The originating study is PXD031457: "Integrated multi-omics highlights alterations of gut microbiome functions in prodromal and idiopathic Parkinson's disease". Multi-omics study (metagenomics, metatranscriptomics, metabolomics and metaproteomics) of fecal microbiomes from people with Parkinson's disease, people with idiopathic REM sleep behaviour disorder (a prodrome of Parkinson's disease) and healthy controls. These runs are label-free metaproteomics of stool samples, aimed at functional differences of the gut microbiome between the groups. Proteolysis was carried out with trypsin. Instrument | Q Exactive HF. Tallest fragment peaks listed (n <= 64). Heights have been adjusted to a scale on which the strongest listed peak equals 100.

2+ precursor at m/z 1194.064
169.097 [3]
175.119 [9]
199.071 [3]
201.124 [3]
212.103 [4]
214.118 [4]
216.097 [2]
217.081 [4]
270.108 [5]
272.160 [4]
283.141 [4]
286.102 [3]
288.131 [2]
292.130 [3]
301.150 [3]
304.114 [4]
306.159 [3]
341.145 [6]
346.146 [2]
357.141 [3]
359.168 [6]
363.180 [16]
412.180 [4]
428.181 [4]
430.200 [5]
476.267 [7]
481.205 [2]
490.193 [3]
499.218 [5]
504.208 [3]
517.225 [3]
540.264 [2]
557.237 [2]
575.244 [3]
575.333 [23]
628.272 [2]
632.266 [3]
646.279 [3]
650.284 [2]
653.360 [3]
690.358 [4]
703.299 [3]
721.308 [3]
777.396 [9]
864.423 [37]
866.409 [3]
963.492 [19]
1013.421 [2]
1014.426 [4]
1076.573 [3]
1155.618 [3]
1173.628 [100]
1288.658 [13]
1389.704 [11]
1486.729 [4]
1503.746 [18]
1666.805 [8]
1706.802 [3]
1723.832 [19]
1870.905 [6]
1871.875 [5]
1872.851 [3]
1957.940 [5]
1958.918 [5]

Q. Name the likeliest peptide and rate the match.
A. AAASESFGYNTDPIVSSDVIGMR (secure)

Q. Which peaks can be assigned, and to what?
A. y11 (1173.628), y8 (864.423), y5 (575.333), y16 (1723.832), y9 (963.492), y14 (1503.746), y3 (363.180), y12 (1288.658), y13 (1389.704), y1 (175.119), y7 (777.396), y15 (1666.805), y4 (476.267), y17 (1870.905), y18 (1957.940), b6-H2O (499.218), b3 (214.118), int. SE (217.081), b4-H2O (283.141), y14-NH3 (1486.729), y6 (690.358), b5-H2O (412.180), int. SES (304.114), b4 (301.150), int. SE-H2O (199.071), b6 (517.225), y16-NH3 (1706.802), int. SES-H2O (286.102), y2 (306.159), y11-H2O (1155.618), int. SFG (292.130), b8-H2O (703.299), y10 (1076.573), b7-H2O (646.279), b8 (721.308), int. NT (216.097)

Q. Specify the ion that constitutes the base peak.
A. For m/z 1173.628, the assignment is y11: the last 11 residues (PIVSSDVIGMR), charge 1+.